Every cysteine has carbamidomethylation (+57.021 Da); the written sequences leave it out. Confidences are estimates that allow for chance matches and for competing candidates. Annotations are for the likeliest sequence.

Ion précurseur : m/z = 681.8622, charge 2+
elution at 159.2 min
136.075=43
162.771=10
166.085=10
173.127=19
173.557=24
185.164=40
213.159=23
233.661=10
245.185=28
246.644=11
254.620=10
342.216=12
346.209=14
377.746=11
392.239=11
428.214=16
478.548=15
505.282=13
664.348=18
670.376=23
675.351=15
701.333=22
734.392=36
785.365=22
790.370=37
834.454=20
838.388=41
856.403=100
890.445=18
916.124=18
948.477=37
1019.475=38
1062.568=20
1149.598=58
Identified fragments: 245.185 (y2 +LL); 428.214 (b4); 785.365 (b7 +LED); 856.403 (b8 +A); 1019.475 (b9 +Y); 838.388 (b8-H2O); 136.075 (Imm-Y)
Top hit: QEAVLEDAYVLL - 40%; alternatively QEAVIEDAYVLL - 40%; alternatively other - 20%
These differ only by I and L, which have the same mass.
Neutral mass: 1361.710 Da

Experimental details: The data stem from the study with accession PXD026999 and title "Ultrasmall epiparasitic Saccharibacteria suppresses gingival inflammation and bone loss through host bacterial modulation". The sample was prepared from Schaalia odontolytica. Cells grown 24 h in BHI; SDS boiling, freeze-thaw and washes to purify cell walls; mutanolysin release of cell wall proteins; FASP trypsin digestion; C18 cleanup; nanoLC-MS/MS on Orbitrap Fusion. Recorded for this sample: material: cell wall; medium: brain heart infusion (BHI) broth; time: 24 h growth; extract: mutanolysin-released cell wall proteins. The protease used was trypsin. MS used: Orbitrap Fusion.